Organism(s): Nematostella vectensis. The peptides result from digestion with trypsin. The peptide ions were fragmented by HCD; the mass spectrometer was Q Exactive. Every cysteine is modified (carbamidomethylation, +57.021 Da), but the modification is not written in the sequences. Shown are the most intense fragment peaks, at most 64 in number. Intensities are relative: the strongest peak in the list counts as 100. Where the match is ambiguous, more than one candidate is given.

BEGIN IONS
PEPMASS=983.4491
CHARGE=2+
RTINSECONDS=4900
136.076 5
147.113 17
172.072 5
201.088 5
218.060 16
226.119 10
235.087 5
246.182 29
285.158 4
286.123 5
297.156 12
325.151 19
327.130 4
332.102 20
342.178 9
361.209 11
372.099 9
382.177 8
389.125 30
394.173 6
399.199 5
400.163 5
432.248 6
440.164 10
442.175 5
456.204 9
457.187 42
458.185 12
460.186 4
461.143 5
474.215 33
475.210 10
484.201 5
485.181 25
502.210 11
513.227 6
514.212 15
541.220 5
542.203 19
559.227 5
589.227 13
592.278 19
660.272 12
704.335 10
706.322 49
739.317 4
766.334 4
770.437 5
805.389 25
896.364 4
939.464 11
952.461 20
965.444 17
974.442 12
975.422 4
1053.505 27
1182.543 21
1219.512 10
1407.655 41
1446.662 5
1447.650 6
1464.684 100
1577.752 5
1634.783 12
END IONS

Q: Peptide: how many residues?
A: Peptide length = 18 residues.

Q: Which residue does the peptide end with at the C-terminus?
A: Lysine (K).

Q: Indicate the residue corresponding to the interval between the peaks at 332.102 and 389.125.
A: The gap comes to 57.023. The residue that fits is glycine (G), residue mass 57.021.

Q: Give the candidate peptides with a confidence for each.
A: CGNGLGPQETFVNCADVK
ID confidence: very strong
Not ruled out: nothing close

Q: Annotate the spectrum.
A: 147.113: y1; 246.182: y2; 361.209: y3; 432.248: y4; 592.278: y5; 706.322: y6; 805.389: y7; 952.461: y8; 1053.505: y9; 1182.543: y10; 1407.655: y12; 704.335: y12++; 1464.684: y13; 1577.752: y14; 1634.783: y15; 218.060: b2; 332.102: b3; 389.125: b4; 502.210: b5; 559.227: b6; 1446.662: y13-H2O; 1447.650: y13-NH3; 372.099: b4-NH3; 484.201: b5-H2O; 485.181: b5-NH3; 541.220: b6-H2O; 542.203: b6-NH3; 766.334: b8-H2O; 896.364: b9-NH3; 474.215: a5; 974.442: precursor-H2O++; 172.072: GN internal; 226.119: PQ internal; 285.158: NGL internal; 342.178: GNGL internal; 461.143: NCAD internal

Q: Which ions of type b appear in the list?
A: b2, b3, b4, b5 and b6.

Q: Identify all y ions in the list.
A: y1, y2, y3, y4, y5, y6, y7, y8, y9, y10, y12, y13, y14 and y15.

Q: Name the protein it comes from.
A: Chitin-binding type-4 domain-containing protein (NEMVEDRAFT_v1g216683, A7SSA4), residues 189 to 206.

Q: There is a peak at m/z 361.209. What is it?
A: Peak m/z 361.209 -> y3: the last 3 residues (DVK), charge 1+.